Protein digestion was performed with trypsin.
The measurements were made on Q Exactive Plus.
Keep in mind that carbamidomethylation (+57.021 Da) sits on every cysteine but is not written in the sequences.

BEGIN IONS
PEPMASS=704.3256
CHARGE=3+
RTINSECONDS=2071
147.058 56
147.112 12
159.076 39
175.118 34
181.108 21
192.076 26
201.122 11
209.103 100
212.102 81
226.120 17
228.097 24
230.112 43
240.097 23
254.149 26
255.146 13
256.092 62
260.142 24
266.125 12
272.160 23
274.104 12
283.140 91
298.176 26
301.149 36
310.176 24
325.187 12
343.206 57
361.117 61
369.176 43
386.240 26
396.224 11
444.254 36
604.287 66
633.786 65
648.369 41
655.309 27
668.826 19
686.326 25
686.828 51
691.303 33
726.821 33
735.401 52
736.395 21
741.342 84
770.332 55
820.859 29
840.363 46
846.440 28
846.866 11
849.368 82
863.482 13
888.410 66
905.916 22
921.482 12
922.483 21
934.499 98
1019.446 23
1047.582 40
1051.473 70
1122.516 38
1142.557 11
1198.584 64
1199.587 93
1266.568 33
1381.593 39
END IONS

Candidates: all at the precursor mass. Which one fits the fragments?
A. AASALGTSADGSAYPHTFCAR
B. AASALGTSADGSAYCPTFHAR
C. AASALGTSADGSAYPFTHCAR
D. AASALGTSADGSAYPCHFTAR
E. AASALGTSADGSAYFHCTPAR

(E)
How many b and y ions does each candidate match? 15 for A, 15 for B, 15 for C, 15 for D and 19 for E.

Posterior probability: 99%
Identified fragments: 159.076 [int(AS)], 175.118 [y1], 212.102 [b3-H2O], 230.112 [b3], 254.149 [int(SAL-H2O)], 256.092 [int(SAD-H2O)], 272.160 [int(SAL)], 274.104 [int(SAD)], 283.140 [b4-H2O], 301.149 [b4], 343.206 [y3], 396.224 [b5-H2O], 444.254 [y4], 604.287 [y5], 633.786 [y11++], 691.303 [y12++], 726.821 [y13++], 741.342 [y6], 770.332 [y14++], 820.859 [y15++], 840.363 [y16-H2O++], 849.368 [y16++], 888.410 [y7], 905.916 [y17++], 1051.473 [y8], 1122.516 [y9], 1266.568 [y11], 1381.593 [y12]